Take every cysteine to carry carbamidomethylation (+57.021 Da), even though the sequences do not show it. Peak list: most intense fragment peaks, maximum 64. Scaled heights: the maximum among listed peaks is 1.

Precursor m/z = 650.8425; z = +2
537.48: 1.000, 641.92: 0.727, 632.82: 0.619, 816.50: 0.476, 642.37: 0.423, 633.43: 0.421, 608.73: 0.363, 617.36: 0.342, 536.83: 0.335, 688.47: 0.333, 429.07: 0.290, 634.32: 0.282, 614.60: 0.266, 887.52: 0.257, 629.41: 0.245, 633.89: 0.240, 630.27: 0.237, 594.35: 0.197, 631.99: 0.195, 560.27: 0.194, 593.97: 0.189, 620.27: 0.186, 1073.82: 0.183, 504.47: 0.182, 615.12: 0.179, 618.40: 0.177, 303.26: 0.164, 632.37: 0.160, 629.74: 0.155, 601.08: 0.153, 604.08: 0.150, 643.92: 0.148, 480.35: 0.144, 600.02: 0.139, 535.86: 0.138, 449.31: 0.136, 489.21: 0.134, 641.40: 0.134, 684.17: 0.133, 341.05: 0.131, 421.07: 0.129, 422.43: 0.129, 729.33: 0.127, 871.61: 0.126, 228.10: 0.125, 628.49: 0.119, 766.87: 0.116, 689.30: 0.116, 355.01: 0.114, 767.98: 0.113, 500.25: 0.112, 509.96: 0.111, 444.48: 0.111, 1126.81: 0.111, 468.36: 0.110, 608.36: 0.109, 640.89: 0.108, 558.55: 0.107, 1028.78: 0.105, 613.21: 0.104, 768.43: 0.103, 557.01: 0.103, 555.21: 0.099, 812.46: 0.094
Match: LNWAQAGAGEKR
Conf.: almost certain, 99%
Modified residues: none
Calculated monoisotopic mass: 1299.6684 Da
Precursor error: +1.6 ppm
Intensity explained: 35%
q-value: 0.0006
Residues whose order the peaks leave open: G9-E10, K11-R12
Ions assigned:
537.48: 1.000 <y10²⁺>, 641.92: 0.727 <precursor-H2O²⁺>, 632.82: 0.619 <?>, 816.50: 0.476 <y8>, 642.37: 0.423 <?>, 633.43: 0.421 <?>, 608.73: 0.363 <?>, 617.36: 0.342 <y6>, 536.83: 0.335 <?>, 688.47: 0.333 <y7>, 429.07: 0.290 <?>, 634.32: 0.282 <?>, 614.60: 0.266 <?>, 887.52: 0.257 <y9>, 629.41: 0.245 <?>, 633.89: 0.240 <?>, 630.27: 0.237 <?>, 594.35: 0.197 <y11²⁺>, 631.99: 0.195 <?>, 560.27: 0.194 <y5>, 593.97: 0.189 <?>, 620.27: 0.186 <?>, 1073.82: 0.183 <?>, 504.47: 0.182 <?>, 615.12: 0.179 <?>, 618.40: 0.177 <y6 isotope>, 303.26: 0.164 <y2>, 632.37: 0.160 <?>, 629.74: 0.155 <?>, 601.08: 0.153 <?>, 604.08: 0.150 <?>, 643.92: 0.148 <?>, 480.35: 0.144 <?>, 600.02: 0.139 <?>, 535.86: 0.138 <?>, 449.31: 0.136 <?>, 489.21: 0.134 <y4>, 641.40: 0.134 <?>, 684.17: 0.133 <?>, 341.05: 0.131 <?>, 421.07: 0.129 <?>, 422.43: 0.129 <?>, 729.33: 0.127 <?>, 871.61: 0.126 <?>, 228.10: 0.125 <b2>, 628.49: 0.119 <?>, 766.87: 0.116 <?>, 689.30: 0.116 <y7 isotope>, 355.01: 0.114 <?>, 767.98: 0.113 <?>, 500.25: 0.112 <?>, 509.96: 0.111 <?>, 444.48: 0.111 <y9²⁺>, 1126.81: 0.111 <?>, 468.36: 0.110 <b4-NH3>, 608.36: 0.109 <?>, 640.89: 0.108 <?>, 558.55: 0.107 <?>, 1028.78: 0.105 <?>, 613.21: 0.104 <b5>, 768.43: 0.103 <?>, 557.01: 0.103 <?>, 555.21: 0.099 <?>, 812.46: 0.094 <b8>

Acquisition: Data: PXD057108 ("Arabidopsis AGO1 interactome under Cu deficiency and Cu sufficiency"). The sample derives from Arabidopsis thaliana. Seedlings grown 12 days on Cu-sufficient or Cu-deficient plates; TST-AGO1 complexes purified on Strep-Tactin XT; short SDS-PAGE, in-gel trypsin digestion, C18 desalting; nanoLC C18 60 min gradient, Orbitrap Fusion positive DDA Top50 with CID ion-trap MS/MS. Sample details: strain: Col-0; material: seedlings; time: 12 days growth; extract: Strep-Tactin affinity purification of TST-AGO1 complexes. The peptides come from proteins digested with trypsin. Tandem mass spectra were obtained on Orbitrap Fusion by means of CID fragmentation. Fragment masses are of low resolution, good to about 0.5 m/z.